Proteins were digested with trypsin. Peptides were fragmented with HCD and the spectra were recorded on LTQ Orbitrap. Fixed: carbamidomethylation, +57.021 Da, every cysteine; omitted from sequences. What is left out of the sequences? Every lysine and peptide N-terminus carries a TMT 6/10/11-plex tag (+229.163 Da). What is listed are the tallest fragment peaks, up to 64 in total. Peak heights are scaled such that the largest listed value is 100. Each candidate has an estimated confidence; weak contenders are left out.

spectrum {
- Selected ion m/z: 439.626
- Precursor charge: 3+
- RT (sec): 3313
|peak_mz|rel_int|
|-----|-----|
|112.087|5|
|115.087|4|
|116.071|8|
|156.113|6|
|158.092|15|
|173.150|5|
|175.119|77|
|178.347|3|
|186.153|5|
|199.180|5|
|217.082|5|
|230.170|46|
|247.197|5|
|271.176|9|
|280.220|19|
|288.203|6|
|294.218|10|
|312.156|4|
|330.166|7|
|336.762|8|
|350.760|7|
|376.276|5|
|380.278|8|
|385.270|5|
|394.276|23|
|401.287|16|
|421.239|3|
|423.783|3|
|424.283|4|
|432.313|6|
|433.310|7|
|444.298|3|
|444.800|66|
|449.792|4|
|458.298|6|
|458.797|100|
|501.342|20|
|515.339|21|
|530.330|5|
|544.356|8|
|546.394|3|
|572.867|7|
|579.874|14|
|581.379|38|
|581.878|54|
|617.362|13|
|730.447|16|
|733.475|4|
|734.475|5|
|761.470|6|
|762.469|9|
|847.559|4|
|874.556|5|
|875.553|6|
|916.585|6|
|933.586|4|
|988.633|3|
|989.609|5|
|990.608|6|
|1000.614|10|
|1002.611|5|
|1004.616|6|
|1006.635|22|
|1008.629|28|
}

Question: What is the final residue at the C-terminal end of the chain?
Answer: Arginine, R.

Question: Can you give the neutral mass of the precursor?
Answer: Take the m/z, subtract 1.00728, multiply what remains by 3, and you get 1315.856 Da.

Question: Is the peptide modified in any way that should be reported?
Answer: No, none to report.

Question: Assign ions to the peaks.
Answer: 175.119 is y1, 288.203 is y2, 401.287 is y3, 530.330 is y4, 617.362 is y5, 730.447 is y6, 294.218 is b1++, 350.760 is b2++, 394.276 is b3++, 916.585 is b4, 458.797 is b4++, 515.339 is b5++, 158.092 is y1-NH3, 271.176 is y2-NH3, 385.270 is b3-H2O++, 449.792 is b4-H2O++, 312.156 is int LSE-H2O, 330.166 is int LSE, 112.087 is immonium R-NH3, 230.170 is cleaved tag

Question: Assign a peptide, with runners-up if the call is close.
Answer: KLSELLR
Estimated confidence: good
Next best: KLSELIR (speculative); KISELIR (speculative)

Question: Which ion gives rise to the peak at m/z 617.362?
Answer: m/z: 617.362 | Ion: y5 | Description: the last 5 residues (SELLR), charge 1+

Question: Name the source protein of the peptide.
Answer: Heat shock protein HSP 90-alpha (HSP90AA1, P07900, Homo sapiens), residues 458 to 464 (other genes whose proteins hold it: 3).

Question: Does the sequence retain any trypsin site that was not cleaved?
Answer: Count: 1. Location: after K1.